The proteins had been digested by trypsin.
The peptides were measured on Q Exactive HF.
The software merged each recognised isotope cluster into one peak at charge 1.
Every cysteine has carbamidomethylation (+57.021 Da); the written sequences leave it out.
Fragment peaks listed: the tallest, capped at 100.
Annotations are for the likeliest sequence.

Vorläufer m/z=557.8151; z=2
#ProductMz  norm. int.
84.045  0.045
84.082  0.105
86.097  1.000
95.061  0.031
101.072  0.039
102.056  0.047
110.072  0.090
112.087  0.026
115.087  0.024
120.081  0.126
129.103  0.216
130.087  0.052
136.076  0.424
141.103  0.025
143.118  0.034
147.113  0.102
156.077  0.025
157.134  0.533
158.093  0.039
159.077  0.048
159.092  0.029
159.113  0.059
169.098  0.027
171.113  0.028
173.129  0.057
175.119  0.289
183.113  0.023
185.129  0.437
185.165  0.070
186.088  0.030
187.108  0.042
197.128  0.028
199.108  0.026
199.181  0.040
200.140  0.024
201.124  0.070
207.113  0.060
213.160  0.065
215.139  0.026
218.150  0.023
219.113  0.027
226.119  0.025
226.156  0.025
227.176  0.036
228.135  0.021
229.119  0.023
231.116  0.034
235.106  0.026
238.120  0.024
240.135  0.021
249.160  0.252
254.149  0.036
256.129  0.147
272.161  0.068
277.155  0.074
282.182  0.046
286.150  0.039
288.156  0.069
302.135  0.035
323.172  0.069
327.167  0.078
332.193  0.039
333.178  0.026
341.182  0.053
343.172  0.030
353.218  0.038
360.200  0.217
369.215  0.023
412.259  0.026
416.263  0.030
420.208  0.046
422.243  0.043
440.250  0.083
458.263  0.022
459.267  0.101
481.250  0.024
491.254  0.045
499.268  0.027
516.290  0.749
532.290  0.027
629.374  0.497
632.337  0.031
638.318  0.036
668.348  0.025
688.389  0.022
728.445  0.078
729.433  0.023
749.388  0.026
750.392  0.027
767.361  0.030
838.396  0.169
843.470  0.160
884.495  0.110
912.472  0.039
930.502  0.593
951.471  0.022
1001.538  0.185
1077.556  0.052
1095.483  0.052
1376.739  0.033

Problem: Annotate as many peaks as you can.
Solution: Q-NH3 immonium = 84.045; L/I immonium = 86.097; Q immonium = 101.072; R-NH3 immonium = 112.087; int(LG-CO) = 143.118; a2 = 157.134; y1-NH3 = 158.093; int(AS) = 159.077; int(LG) = 171.113; y1 = 175.119; b2 = 185.129; int(VL-CO) = 185.165; int(GQ) = 186.088; int(VL) = 213.160; b3-H2O = 254.149; b3 = 272.161; y2-NH3 = 286.150; int(SS(fo)V) = 302.135; y3-NH3 = 343.172; y3 = 360.200; y8 2+ = 422.243; y4 = 459.267; y5-NH3 = 499.268; y5 = 516.290; y6 = 629.374; y7 = 728.445; y8 = 843.470; y9 = 930.502; y10 = 1001.538

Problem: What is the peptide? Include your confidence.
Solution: LASS(fo)VLGVGQR
Confidence: highly likely

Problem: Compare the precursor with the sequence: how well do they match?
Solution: +1.3 ppm, based on a calculated m/z of 557.8144.

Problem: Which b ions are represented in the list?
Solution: b2 and b3.

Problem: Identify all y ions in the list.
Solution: y1, y3, y4, y5, y6, y7, y8, y9 and y10.

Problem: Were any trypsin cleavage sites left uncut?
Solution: Count: 0.